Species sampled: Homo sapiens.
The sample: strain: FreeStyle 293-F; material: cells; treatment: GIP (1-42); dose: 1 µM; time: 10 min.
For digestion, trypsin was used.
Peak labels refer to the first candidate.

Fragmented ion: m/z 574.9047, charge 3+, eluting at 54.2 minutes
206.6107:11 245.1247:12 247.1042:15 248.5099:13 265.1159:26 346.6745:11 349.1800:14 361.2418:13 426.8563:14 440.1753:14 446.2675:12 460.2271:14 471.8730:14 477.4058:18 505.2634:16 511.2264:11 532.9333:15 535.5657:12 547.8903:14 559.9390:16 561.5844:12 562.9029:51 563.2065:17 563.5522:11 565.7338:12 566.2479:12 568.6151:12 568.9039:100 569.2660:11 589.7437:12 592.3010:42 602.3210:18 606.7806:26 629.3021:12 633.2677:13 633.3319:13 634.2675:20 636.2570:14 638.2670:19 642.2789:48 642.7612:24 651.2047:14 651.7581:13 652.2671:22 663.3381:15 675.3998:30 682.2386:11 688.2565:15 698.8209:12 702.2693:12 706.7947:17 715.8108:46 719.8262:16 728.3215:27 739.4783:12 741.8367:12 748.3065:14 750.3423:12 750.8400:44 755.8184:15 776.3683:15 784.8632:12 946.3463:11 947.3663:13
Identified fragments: none
Ranked matches: no peptide assigned
Neutral mass: 1721.692 Da